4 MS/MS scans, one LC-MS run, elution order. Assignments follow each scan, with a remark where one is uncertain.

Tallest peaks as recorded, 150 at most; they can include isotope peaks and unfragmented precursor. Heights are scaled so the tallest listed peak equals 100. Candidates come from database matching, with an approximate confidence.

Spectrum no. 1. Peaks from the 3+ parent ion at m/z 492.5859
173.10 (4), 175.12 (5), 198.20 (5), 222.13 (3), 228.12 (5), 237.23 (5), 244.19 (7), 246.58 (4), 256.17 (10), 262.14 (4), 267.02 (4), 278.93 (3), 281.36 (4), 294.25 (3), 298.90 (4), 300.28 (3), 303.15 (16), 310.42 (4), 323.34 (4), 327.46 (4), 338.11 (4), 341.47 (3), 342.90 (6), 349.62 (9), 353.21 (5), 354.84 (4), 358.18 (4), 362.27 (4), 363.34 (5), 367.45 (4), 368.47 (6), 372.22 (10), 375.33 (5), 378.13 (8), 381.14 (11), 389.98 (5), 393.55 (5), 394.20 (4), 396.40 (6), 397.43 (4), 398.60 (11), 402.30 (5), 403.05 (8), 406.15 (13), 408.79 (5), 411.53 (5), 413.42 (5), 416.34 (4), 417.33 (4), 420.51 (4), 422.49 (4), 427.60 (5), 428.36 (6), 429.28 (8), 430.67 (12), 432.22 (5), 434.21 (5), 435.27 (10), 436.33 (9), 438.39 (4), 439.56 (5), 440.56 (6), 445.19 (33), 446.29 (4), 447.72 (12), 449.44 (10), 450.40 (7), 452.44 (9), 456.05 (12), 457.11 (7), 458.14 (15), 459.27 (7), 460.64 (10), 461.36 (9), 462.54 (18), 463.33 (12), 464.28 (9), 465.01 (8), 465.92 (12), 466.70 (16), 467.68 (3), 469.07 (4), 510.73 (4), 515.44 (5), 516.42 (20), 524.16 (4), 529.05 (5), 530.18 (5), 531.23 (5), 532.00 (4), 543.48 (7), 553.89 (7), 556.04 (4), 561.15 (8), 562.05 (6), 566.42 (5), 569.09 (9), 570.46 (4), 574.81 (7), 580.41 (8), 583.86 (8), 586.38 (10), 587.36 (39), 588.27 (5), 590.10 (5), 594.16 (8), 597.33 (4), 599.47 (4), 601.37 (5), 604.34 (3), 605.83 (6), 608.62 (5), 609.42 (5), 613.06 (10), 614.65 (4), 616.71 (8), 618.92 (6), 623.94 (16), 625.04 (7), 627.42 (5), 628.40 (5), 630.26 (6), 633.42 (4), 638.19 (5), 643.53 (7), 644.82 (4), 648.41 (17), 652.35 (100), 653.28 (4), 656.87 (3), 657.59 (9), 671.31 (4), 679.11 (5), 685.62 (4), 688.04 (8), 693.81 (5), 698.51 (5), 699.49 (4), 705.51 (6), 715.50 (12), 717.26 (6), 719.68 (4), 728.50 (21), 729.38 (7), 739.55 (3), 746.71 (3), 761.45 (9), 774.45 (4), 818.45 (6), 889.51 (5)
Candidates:
1. N[Deamidated]KSTESLQANVQR (98%)
Monoisotopic mass: 1474.7376 Da | Share of listed intensity explained: 15%
Ion assignments: b2 244.19 | y2 or a3 303.15 | b7^2 381.14 | y3 402.30 | b8^2 445.19 | y4 516.42 | y5 or b11^2 587.36 | b6 648.41 | y6 715.50 | b7 761.45 | b8 889.51

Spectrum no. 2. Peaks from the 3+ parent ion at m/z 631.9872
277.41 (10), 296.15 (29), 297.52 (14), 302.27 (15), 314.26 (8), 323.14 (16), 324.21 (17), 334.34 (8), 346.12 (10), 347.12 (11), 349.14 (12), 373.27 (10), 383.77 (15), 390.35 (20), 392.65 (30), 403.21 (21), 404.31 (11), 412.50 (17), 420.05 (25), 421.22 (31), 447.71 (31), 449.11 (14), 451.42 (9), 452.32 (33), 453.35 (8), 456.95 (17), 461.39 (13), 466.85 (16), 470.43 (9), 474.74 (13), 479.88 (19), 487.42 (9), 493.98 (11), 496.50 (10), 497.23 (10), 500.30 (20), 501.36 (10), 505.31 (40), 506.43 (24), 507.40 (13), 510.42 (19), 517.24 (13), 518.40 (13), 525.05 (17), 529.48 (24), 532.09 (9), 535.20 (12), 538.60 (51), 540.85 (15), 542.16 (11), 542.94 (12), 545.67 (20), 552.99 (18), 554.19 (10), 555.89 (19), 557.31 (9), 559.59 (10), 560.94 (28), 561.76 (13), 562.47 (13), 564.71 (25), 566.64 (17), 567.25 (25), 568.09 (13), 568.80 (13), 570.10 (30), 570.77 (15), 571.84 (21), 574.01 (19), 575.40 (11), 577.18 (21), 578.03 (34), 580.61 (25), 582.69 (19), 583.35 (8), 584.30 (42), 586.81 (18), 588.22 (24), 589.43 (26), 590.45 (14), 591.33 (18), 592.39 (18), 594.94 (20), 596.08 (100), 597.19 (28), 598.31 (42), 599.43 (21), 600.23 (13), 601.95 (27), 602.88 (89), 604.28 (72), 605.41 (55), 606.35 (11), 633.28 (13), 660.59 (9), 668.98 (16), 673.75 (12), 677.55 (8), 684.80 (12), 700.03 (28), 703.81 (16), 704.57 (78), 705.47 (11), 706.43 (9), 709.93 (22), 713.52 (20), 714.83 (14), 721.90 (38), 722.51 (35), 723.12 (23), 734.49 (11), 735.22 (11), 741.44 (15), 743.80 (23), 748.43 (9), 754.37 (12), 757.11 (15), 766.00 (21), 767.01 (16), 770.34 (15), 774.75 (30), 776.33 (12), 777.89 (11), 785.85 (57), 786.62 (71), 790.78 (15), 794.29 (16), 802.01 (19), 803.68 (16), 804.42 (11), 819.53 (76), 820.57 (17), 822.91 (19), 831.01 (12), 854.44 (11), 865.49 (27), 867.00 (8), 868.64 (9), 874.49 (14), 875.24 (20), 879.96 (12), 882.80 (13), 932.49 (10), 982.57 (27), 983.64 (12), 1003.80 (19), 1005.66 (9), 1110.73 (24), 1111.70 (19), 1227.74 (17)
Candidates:
1. S[Formyl]AHKGFKGAYDAQGTLSK (50%)
2. [Formyl]-SAHKGFKGAYDAQGTLSK (30%)
3. something unlisted (20%)
Ion assignments, assuming the first: b3 324.21 | b7^2 392.65 | b8^2 or b12^3 421.22 | b4 452.32 | b4 isotope 453.35 | y5 505.31 | b10^2 538.60 | y11^2 555.89 | b11^2 596.08 | y7 704.57 | y7 isotope 705.47 | y14^2 721.90 | y15^2 785.85 | y8 819.53 | y8 isotope 820.57 | b16^2 831.01 | b17^2 874.49 | y9 982.57 | y9 isotope 983.64 | y11 1110.73 | y11 isotope 1111.70

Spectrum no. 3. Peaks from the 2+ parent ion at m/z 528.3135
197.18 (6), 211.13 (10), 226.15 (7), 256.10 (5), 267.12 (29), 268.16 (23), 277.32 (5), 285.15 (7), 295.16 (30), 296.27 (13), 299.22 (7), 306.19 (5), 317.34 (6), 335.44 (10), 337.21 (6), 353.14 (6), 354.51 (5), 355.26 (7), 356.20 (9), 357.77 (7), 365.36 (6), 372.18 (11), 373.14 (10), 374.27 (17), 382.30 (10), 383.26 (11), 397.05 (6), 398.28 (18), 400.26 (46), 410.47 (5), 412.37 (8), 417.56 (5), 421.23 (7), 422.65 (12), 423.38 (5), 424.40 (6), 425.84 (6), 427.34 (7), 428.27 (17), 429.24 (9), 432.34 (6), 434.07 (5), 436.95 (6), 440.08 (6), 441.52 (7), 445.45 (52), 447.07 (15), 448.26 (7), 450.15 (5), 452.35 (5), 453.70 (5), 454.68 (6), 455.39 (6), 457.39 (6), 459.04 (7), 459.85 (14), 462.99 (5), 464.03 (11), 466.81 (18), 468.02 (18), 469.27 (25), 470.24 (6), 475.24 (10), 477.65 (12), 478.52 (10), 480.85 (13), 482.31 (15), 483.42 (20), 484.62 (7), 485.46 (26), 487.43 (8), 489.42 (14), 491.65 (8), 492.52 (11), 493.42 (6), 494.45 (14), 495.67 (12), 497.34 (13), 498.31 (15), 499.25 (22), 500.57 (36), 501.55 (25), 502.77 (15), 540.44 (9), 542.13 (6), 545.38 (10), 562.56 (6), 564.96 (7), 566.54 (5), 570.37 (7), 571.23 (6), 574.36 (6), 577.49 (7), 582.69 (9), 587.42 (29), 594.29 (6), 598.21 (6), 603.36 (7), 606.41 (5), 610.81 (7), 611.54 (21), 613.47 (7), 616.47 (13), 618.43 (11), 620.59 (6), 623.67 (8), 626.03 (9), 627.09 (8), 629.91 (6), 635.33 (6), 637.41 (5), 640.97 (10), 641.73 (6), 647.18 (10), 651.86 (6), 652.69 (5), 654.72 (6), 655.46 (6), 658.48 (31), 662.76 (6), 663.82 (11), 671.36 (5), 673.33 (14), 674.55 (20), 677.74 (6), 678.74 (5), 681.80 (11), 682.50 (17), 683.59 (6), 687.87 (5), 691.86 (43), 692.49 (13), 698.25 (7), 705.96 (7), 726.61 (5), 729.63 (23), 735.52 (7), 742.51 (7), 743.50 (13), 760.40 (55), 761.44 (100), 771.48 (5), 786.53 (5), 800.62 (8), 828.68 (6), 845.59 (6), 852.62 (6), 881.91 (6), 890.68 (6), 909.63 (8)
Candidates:
1. AAIAAAAAAK[Formyl]AK (75%)
2. AAIAAAAAAKAK[Formyl] (15%)
Ion assignments, assuming the first: y3 374.27 | b5 398.28 | y4 445.45 | b6 469.27 | b6 isotope 470.24 | y5-18 498.31 | b7 540.44 | y6 587.42 | b8 611.54 | y7 658.48 | b9 682.50 | b9 isotope 683.59 | y8 729.63 | y9 800.62 | b11 909.63

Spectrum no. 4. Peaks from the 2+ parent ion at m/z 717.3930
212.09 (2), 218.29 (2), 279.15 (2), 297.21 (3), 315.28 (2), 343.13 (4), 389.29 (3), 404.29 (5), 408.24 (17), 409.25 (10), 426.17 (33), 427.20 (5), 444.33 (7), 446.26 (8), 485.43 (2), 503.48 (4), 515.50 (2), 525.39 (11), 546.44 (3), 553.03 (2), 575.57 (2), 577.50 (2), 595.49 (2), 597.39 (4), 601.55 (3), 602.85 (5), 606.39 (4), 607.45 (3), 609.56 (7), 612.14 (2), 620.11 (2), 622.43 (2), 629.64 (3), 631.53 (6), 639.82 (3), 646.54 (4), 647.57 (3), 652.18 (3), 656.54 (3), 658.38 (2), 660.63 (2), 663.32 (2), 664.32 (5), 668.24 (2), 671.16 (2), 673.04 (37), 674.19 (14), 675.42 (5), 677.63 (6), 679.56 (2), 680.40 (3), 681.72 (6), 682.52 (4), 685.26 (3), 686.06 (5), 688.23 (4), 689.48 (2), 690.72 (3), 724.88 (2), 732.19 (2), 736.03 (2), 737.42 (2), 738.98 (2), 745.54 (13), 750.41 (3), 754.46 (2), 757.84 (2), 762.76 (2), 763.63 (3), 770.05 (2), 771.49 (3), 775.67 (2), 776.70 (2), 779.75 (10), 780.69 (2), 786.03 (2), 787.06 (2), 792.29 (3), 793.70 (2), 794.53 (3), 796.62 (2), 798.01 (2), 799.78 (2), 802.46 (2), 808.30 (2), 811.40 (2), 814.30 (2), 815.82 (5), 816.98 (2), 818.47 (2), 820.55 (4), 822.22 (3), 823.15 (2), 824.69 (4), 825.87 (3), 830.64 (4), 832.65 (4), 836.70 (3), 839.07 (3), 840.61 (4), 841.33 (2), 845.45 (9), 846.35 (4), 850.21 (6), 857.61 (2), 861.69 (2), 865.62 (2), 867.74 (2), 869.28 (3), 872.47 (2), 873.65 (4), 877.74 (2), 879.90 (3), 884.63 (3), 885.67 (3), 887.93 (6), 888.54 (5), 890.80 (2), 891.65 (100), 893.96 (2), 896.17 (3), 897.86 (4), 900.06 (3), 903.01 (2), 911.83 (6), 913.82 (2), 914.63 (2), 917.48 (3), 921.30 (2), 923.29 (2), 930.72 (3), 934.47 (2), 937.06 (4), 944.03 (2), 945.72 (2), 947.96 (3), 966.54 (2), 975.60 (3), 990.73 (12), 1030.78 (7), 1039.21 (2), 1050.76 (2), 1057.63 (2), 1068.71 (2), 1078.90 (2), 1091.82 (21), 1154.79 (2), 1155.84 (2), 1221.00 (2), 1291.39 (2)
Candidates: no reliable match

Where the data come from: Species in the dataset: Mus musculus and Rattus norvegicus. Brain or neuron membrane fractions solubilized in CL-91, affinity-purified, run briefly on SDS-PAGE, lanes cut in two sections, in-gel trypsin digest; nanoLC C18, acetic acid/acetonitrile gradient, Orbitrap Elite (CID top10) or Q Exactive HF-X (HCD top25), positive mode. Sample details: material: brain membrane fraction; treatment: affinity purification with anti-GRM4; method: Orbitrap Elite, CID top10. Proteolytic enzyme: trypsin. Frag. method: CID. MS2 resolution: low (0.5 m/z tolerance).